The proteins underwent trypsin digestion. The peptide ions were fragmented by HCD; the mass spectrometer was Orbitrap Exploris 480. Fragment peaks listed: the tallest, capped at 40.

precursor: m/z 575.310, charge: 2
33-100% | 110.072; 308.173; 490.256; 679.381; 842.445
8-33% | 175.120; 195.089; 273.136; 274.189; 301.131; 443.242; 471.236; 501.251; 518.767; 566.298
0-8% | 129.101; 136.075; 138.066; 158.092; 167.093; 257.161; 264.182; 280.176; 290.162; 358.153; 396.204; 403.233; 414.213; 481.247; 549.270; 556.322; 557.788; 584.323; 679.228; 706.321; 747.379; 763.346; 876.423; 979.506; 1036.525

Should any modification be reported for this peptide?
No.

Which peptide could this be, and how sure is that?
LGHYLYEVR
Estimated probability: 99%
Alternatives: -

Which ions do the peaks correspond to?
H immonium = 110.072; Y immonium = 136.075; y1-NH3 = 158.092; int. GH-CO = 167.093; y1 = 175.120; int. GH = 195.089; y2-NH3 = 257.161; int. HY-CO = 273.136; y2 = 274.189; a3 = 280.176; b3-H2O = 290.162; int. HY = 301.131; b3 = 308.173; int. GHY = 358.153; y3 = 403.233; int. HYL = 414.213; a4 = 443.242; b4 = 471.236; y7-H2O^2 = 481.247; y7^2 = 490.256; y8^2 = 518.767; y4-NH3 = 549.270; y4 = 566.298; b5 = 584.323; y5 = 679.381; b6 = 747.379; y6 = 842.445; b7 = 876.423; y7 = 979.506; y8 = 1036.525

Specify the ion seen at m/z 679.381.
m/z 679.381 represents y5, namely the last 5 residues (LYEVR), charge 1+.

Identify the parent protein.
Riboflavin biosynthesis protein RibBA (ribBA, A0A8S0WGE8), residues 392 to 400.

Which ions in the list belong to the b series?
b3, b4, b5, b6 and b7.

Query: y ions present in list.
y1, y2, y3, y4, y5, y6, y7 and y8.